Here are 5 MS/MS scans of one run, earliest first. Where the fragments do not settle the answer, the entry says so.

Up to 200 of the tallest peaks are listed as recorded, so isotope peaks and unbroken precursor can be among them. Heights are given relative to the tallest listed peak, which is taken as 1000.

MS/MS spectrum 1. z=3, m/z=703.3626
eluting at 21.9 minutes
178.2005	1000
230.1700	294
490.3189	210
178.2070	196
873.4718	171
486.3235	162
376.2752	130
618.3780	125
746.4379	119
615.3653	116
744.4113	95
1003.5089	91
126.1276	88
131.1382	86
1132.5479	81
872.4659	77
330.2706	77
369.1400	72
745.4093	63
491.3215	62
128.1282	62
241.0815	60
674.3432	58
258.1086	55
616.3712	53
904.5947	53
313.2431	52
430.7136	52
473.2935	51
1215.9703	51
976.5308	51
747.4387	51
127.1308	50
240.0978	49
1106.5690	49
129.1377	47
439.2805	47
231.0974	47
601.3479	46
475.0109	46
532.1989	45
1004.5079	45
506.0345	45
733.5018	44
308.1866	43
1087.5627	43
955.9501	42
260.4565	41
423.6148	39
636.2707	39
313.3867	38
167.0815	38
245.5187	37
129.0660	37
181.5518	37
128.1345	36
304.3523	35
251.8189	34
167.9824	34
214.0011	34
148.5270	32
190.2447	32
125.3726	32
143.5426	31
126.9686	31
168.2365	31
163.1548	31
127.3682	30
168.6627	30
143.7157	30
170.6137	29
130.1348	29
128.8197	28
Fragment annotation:
* 126.1276 = tag reporter
* 127.1308 = tag reporter
* 128.1282 = tag reporter
* 128.1345 = tag reporter
* 129.1377 = tag reporter
* 130.1348 = tag reporter
* 131.1382 = tag reporter
* 230.1700 = tag ion
* 308.1866 = b3²⁺
* 330.2706 = a1
* 376.2752 = y1
* 473.2935 = y2-NH3
* 486.3235 = b2
* 490.3189 = y2
* 491.3215 = y2 iso1
* 601.3479 = y3-NH3
* 615.3653 = b3
* 616.3712 = b3 iso1
* 618.3780 = y3
* 744.4113 = b4
* 745.4093 = b4 iso1
* 746.4379 = y4
* 747.4387 = y4 iso1
* 872.4659 = b5
* 976.5308 = y6
* 1003.5089 = b6
* 1004.5079 = b6 iso1
* 1087.5627 = y7-H2O
* 1132.5479 = b7
Leading candidate: K(tmt)QEEQMETEQQNK(tmt) (0.95)

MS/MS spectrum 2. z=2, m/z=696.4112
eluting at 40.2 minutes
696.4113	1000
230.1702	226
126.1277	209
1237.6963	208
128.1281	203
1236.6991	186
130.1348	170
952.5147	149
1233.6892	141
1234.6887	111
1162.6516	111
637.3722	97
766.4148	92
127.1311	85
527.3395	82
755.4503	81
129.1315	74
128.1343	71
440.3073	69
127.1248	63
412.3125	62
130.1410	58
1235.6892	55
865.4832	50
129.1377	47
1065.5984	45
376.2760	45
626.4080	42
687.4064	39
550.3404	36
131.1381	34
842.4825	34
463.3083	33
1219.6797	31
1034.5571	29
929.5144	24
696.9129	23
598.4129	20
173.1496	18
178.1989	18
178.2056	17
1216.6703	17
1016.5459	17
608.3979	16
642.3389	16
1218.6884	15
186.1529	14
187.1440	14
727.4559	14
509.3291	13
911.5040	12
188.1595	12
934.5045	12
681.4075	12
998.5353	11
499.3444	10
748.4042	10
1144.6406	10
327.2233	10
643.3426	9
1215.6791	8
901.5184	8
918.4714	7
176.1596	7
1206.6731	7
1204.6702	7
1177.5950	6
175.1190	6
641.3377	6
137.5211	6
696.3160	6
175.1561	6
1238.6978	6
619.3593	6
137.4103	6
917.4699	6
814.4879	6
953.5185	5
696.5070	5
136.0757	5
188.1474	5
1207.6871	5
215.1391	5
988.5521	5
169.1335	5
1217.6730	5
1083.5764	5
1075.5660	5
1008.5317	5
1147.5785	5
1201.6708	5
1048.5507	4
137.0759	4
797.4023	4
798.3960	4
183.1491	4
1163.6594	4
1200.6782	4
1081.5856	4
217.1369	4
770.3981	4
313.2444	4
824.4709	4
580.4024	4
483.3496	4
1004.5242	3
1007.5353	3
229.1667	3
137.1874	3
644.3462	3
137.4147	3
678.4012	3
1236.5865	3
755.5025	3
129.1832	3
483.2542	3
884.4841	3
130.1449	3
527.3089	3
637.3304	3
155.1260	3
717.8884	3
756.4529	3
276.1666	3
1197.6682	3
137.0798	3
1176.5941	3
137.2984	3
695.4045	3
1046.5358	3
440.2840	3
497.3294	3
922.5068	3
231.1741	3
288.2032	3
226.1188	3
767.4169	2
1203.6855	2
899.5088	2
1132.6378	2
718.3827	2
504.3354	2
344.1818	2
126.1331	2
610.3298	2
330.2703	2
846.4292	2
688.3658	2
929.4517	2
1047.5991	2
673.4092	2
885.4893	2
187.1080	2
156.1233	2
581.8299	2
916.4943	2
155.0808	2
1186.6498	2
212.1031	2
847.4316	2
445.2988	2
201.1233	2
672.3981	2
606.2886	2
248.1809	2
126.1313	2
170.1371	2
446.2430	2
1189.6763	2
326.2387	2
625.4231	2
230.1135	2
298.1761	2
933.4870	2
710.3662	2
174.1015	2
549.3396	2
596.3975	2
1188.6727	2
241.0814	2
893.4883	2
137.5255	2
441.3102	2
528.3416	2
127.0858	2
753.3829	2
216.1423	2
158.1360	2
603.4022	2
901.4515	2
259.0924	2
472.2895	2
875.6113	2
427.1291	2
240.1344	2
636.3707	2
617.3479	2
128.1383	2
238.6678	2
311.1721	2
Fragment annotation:
* 126.1277 = tag reporter
* 126.1313 = tag reporter
* 126.1331 = tag reporter
* 127.1248 = tag reporter
* 127.1311 = tag reporter
* 128.1281 = tag reporter
* 128.1343 = tag reporter
* 128.1383 = tag reporter
* 129.1315 = tag reporter
* 129.1377 = tag reporter
* 130.1348 = tag reporter
* 130.1410 = tag reporter
* 130.1449 = tag reporter
* 131.1381 = tag reporter
* 187.1080 = internal SV
* 201.1233 = internal IS
* 230.1702 = tag ion
* 231.1741 = tag ion iso1
* 327.2233 = b1
* 376.2760 = y1
* 412.3125 = a2
* 440.3073 = b2
* 441.3102 = b2 iso1
* 445.2988 = y2-H2O
* 463.3083 = y2
* 499.3444 = a3
* 509.3291 = b3-H2O
* 527.3395 = b3
* 528.3416 = b3 iso1
* 550.3404 = y3
* 598.4129 = a4
* 608.3979 = b4-H2O
* 619.3593 = y4-H2O
* 626.4080 = b4
* 637.3722 = y4
* 687.4064 = prec-H2O²⁺
* 696.4113 = prec²⁺
* 696.9129 = prec²⁺ iso1
* 727.4559 = a5
* 748.4042 = y5-H2O
* 755.4503 = b5
* 756.4529 = b5 iso1
* 766.4148 = y5
* 767.4169 = y5 iso1
* 814.4879 = a6
* 824.4709 = b6-H2O
* 842.4825 = b6
* 865.4832 = y6
* 901.5184 = a7
* 911.5040 = b7-H2O
* 929.5144 = b7
* 934.5045 = y7-H2O
* 952.5147 = y7
* 953.5185 = y7 iso1
* 988.5521 = a8
* 998.5353 = b8-H2O
* 1016.5459 = b8
* 1065.5984 = y8
Leading candidate: (tmt)-PISVESSSK(tmt) (0.99)

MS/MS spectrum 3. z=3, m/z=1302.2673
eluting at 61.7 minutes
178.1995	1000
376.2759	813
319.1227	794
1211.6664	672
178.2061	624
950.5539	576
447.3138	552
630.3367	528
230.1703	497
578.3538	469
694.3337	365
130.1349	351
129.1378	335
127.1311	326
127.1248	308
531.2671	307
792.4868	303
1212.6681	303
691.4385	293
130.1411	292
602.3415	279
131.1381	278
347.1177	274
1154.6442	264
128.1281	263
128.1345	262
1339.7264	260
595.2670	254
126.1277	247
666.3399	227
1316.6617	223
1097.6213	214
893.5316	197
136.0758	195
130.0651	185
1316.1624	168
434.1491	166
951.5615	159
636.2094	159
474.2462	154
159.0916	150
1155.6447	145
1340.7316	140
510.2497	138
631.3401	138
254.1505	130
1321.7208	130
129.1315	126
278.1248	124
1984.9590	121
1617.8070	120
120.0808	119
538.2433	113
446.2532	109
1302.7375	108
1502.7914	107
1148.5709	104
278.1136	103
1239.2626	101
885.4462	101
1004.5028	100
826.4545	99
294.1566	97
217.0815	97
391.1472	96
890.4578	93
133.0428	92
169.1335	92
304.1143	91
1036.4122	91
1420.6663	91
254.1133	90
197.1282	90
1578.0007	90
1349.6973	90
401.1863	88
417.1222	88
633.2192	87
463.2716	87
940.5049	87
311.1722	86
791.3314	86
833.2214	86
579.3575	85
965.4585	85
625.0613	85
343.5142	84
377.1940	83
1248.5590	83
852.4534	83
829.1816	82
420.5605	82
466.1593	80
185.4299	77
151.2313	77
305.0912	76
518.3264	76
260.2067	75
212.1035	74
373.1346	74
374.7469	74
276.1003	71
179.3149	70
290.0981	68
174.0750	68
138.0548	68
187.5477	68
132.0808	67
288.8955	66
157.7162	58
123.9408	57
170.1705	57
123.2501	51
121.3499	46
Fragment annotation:
* 120.0808 = immonium F
* 126.1277 = tag reporter
* 127.1248 = tag reporter
* 127.1311 = tag reporter
* 128.1281 = tag reporter
* 128.1345 = tag reporter
* 129.1315 = tag reporter
* 129.1378 = tag reporter
* 130.1349 = tag reporter
* 130.1411 = tag reporter
* 131.1381 = tag reporter
* 133.0428 = a1
* 136.0758 = immonium Y
* 159.0916 = immonium W
* 169.1335 = internal PV-CO
* 197.1282 = internal PV
* 212.1035 = internal NP
* 217.0815 = internal DT
* 230.1703 = tag ion
* 254.1505 = internal VPG
* 278.1136 = internal YN
* 290.0981 = internal SSD
* 294.1566 = internal HGV
* 304.1143 = internal SDT
* 311.1722 = internal NPV
* 319.1227 = a2
* 347.1177 = b2
* 376.2759 = y1
* 391.1472 = internal SSDT
* 401.1863 = internal PGVM(ox)
* 434.1491 = b3
* 447.3138 = y2
* 538.2433 = internal PGVM(ox)H
* 578.3538 = y3
* 579.3575 = y3 iso1
* 595.2670 = internal PGVM(ox)HG
* 636.2094 = b5
* 691.4385 = y4
* 792.4868 = y5
* 893.5316 = y6
* 950.5539 = y7
* 951.5615 = y7 iso1
* 1097.6213 = y8
* 1154.6442 = y9
* 1155.6447 = y9 iso1
* 1211.6664 = y10
* 1212.6681 = y10 iso1
* 1321.7208 = y11-H2O
* 1339.7264 = y11
* 1340.7316 = y11 iso1
* 1502.7914 = y12
* 1984.9590 = y17-NH3
Leading candidate: C(cam)WSSDTYNPVPGVM(ox)HGVPSSNNYQGGFGTTLMAK(tmt) (0.55) or C(cam)WSSDTYNPVP(ox)GVMHGVPSSNNYQGGFGTTLMAK(tmt) (0.30)
The peaks do not settle the modification site.

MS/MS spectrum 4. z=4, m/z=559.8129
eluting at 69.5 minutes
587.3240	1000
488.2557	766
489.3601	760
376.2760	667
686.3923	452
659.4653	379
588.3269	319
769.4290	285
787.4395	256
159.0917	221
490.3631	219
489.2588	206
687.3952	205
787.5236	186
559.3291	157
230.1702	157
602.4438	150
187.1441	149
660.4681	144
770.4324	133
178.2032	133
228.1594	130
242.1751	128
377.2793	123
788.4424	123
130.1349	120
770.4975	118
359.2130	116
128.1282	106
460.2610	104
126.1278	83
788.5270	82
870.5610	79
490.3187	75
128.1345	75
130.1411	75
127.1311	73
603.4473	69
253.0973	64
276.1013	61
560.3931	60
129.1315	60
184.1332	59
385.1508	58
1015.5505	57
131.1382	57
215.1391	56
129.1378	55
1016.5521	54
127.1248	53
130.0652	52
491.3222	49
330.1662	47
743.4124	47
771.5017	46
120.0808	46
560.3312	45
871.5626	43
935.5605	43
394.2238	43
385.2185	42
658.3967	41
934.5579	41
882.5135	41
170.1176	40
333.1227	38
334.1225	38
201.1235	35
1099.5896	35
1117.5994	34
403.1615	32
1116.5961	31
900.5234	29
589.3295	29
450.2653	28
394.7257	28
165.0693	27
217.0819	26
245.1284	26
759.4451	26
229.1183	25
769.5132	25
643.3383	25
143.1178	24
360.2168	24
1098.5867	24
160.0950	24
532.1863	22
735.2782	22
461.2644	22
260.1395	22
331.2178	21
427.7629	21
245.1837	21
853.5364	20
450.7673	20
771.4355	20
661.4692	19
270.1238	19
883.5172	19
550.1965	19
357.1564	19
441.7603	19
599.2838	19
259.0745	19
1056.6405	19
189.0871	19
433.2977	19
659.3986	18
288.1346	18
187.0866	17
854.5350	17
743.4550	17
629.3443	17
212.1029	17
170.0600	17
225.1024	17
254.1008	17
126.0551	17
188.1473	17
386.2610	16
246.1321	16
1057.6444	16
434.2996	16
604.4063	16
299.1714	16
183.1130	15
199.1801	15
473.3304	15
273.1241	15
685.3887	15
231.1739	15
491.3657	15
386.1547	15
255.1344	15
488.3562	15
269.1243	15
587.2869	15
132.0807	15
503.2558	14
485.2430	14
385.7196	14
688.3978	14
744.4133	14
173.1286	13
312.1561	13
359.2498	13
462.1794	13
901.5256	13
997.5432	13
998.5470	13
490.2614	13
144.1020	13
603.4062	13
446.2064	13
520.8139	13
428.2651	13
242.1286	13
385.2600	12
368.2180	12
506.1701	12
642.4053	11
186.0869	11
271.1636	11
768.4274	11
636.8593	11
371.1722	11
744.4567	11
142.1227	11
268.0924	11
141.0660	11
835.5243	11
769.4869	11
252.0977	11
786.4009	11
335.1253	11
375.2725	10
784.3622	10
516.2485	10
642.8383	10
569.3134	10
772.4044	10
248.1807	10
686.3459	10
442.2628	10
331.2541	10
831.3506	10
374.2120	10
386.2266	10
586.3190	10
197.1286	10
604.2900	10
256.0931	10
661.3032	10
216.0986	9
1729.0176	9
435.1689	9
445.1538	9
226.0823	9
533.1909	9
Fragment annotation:
* 126.1278 = tag reporter
* 127.1248 = tag reporter
* 127.1311 = tag reporter
* 128.1282 = tag reporter
* 128.1345 = tag reporter
* 129.1315 = tag reporter
* 129.1378 = tag reporter
* 130.1349 = tag reporter
* 130.1411 = tag reporter
* 131.1382 = tag reporter
* 159.0917 = immonium W
* 160.0950 = immonium W iso1
* 173.1286 = internal VT-CO
* 183.1130 = internal VT-H2O
* 186.0869 = internal QG
* 187.1441 = internal TI-CO
* 188.1473 = internal TI-CO iso1
* 189.0871 = internal DT-CO
* 197.1286 = internal TI-H2O
* 201.1235 = internal VT
* 215.1391 = internal TI
* 217.0819 = internal DT
* 229.1183 = internal EV
* 230.1702 = tag ion
* 231.1739 = tag ion iso1
* 245.1837 = y2²⁺
* 260.1395 = internal TW-CO
* 270.1238 = internal TW-H2O
* 276.1013 = internal M(ox)Q
* 288.1346 = internal TW
* 299.1714 = internal QGL
* 312.1561 = internal TID-H2O
* 330.1662 = internal TID
* 331.2178 = a1
* 333.1227 = internal M(ox)QG
* 334.1225 = internal WM(ox)
* 335.1253 = internal WM(ox) iso1
* 359.2130 = b1
* 359.2498 = y1-NH3
* 360.2168 = b1 iso1
* 376.2760 = y1
* 377.2793 = y1 iso1
* 385.1508 = internal DTW-H2O
* 403.1615 = internal DTW
* 435.1689 = internal TWM(ox)
* 446.2064 = internal M(ox)QGL
* 460.2610 = a2
* 461.2644 = a2 iso1
* 462.1794 = internal WM(ox)Q
* 488.2557 = b2
* 489.2588 = b2 iso1
* 489.3601 = y2
* 490.2614 = b2 iso2
* 490.3631 = y2 iso1
* 491.3657 = y2 iso2
* 516.2485 = internal IDTW
* 550.1965 = internal DTWM(ox)
* 569.3134 = b3-H2O
* 587.3240 = b3
* 588.3269 = b3 iso1
* 589.3295 = b3 iso2
* 602.4438 = y3
* 603.4473 = y3 iso1
* 658.3967 = a4
* 659.3986 = a4 iso1
* 659.4653 = y4
* 660.4681 = y4 iso1
* 661.4692 = y4 iso2
* 686.3923 = b4
* 687.3952 = b4 iso1
* 688.3978 = b4 iso2
* 759.4451 = a5
* 769.4290 = b5-H2O
* 770.4324 = b5-H2O iso1
* 770.4975 = y5-NH3
* 771.4355 = b5-H2O iso2
* 771.5017 = y5-NH3 iso1
* 787.4395 = b5
* 787.5236 = y5
* 788.4424 = b5 iso1
* 788.5270 = y5 iso1
* 870.5610 = y6-CH4SO
* 871.5626 = y6-CH4SO iso1
* 882.5135 = b6-H2O
* 883.5172 = b6-H2O iso1
* 900.5234 = b6
* 901.5256 = b6 iso1
* 934.5579 = y6
* 935.5605 = y6 iso1
* 997.5432 = b7-H2O
* 998.5470 = b7-H2O iso1
* 1015.5505 = b7
* 1016.5521 = b7 iso1
* 1056.6405 = y7-CH4SO
* 1057.6444 = y7-CH4SO iso1
* 1098.5867 = b8-H2O
* 1116.5961 = b8
* 1117.5994 = b8 iso1
Leading candidate: (tmt)-EEVVTIDTWM(ox)QGLLK(tmt) (0.98)

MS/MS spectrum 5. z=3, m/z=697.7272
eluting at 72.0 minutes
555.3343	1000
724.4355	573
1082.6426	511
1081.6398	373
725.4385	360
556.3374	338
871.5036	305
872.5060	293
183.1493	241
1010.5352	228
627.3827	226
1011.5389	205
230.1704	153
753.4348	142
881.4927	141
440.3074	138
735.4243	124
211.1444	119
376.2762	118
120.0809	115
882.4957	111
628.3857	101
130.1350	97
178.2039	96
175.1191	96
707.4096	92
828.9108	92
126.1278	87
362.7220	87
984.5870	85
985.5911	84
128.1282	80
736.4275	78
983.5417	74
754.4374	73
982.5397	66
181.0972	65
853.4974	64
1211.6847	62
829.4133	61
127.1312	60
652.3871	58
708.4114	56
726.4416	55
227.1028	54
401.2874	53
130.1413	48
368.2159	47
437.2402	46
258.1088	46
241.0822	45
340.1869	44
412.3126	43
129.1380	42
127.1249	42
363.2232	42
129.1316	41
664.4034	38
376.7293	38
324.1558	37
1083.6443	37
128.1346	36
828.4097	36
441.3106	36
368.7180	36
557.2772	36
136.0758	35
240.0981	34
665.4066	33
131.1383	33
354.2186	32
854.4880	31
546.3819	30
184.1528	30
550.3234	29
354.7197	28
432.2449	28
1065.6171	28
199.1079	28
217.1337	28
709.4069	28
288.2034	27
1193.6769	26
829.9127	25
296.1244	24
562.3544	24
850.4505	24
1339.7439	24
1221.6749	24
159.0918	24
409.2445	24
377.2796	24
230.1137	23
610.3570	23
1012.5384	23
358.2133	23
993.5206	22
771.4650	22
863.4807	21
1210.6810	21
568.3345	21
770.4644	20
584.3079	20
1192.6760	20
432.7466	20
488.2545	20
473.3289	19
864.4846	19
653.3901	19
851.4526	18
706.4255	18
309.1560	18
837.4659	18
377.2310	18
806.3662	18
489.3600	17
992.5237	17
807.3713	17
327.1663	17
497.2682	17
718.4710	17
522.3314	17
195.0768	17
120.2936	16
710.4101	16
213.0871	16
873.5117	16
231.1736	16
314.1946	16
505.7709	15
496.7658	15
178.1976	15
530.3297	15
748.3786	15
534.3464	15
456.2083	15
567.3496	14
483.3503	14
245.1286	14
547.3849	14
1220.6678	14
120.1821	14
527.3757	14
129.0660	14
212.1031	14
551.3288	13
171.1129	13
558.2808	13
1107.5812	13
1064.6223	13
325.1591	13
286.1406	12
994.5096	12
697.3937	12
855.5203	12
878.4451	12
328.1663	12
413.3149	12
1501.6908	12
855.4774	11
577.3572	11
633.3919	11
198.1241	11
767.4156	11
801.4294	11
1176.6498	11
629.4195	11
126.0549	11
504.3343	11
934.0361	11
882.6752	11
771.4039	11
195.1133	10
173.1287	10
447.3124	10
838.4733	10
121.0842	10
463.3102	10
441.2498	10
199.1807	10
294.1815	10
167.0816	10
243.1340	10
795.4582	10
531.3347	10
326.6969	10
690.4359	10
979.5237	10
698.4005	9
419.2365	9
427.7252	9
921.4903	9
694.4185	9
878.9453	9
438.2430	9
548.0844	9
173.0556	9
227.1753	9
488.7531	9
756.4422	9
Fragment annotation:
* 120.0809 = immonium F
* 121.0842 = immonium F iso1
* 126.1278 = tag reporter
* 127.1249 = tag reporter
* 127.1312 = tag reporter
* 128.1282 = tag reporter
* 128.1346 = tag reporter
* 129.1316 = tag reporter
* 129.1380 = tag reporter
* 130.1350 = tag reporter
* 130.1413 = tag reporter
* 131.1383 = tag reporter
* 171.1129 = internal PT-CO
* 175.1191 = y1
* 181.0972 = internal PT-H2O
* 183.1493 = internal PI-CO
* 184.1528 = internal PI-CO iso1
* 195.1133 = internal PP
* 199.1079 = internal PT
* 199.1807 = internal LL-CO
* 211.1444 = internal PI
* 212.1031 = internal TQ-H2O
* 213.0871 = internal DP
* 217.1337 = internal FP-CO
* 227.1028 = internal EP
* 227.1753 = internal LL
* 230.1137 = internal TQ
* 230.1704 = tag ion
* 231.1736 = tag ion iso1
* 240.0981 = internal QE-H2O
* 243.1340 = internal EL
* 245.1286 = internal FP
* 258.1088 = internal QE
* 288.2034 = y2
* 309.1560 = internal PTQ-H2O
* 314.1946 = y5²⁺
* 324.1558 = internal PPE
* 325.1591 = internal PPE iso1
* 327.1663 = internal PTQ
* 340.1869 = internal EPI
* 358.2133 = internal PIF
* 362.7220 = y6²⁺
* 363.2232 = y6²⁺ iso1
* 401.2874 = y3
* 412.3126 = a2
* 413.3149 = a2 iso1
* 437.2402 = internal PPEL
* 438.2430 = internal PPEL iso1
* 440.3074 = b2
* 441.3106 = b2 iso1
* 456.2083 = internal PTQE
* 530.3297 = y4
* 531.3347 = y4 iso1
* 550.3234 = internal PPELL
* 551.3288 = internal PPELL iso1
* 555.3343 = b3
* 556.3374 = b3 iso1
* 610.3570 = y5-NH3
* 627.3827 = y5
* 628.3857 = y5 iso1
* 652.3871 = b4
* 653.3901 = b4 iso1
* 706.4255 = y6-H2O
* 707.4096 = y6-NH3
* 708.4114 = y6-NH3 iso1
* 724.4355 = y6
* 725.4385 = a5
* 726.4416 = a5 iso1
* 735.4243 = b5-H2O
* 736.4275 = b5-H2O iso1
* 753.4348 = b5
* 754.4374 = b5 iso1
* 853.4974 = y7-H2O
* 863.4807 = b6-H2O
* 864.4846 = b6-H2O iso1
* 871.5036 = y7
* 872.5060 = y7 iso1
* 873.5117 = y7 iso2
* 881.4927 = b6
* 882.4957 = b6 iso1
* 982.5397 = a7
* 983.5417 = a7 iso1
* 984.5870 = y8
* 985.5911 = y8 iso1
* 992.5237 = b7-H2O
* 1010.5352 = b7
* 1011.5389 = b7 iso1
* 1012.5384 = b7 iso2
* 1064.6223 = y9-NH3
* 1081.6398 = y9
* 1107.5812 = b8
* 1192.6760 = y10-H2O
* 1193.6769 = y10-H2O iso1
* 1210.6810 = y10
* 1220.6678 = b9
Leading candidate: (tmt)-PLDPTQEPIFPPELLR (0.99)

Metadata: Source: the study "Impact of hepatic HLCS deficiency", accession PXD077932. This one is from Mus musculus. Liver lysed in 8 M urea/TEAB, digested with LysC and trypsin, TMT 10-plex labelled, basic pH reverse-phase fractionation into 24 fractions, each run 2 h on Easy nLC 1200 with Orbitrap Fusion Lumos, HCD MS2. Experimental condition: run type: fraction series; material: liver; genotype: Hlcs floxed; time: 24 h fasted; tmt mix: eGFP-injected control and iCre-injected Hlcs liver knockout; fraction: 4. The proteins had been digested by trypsin. The peptide ions were fragmented by HCD; the mass spectrometer was Orbitrap Fusion Lumos.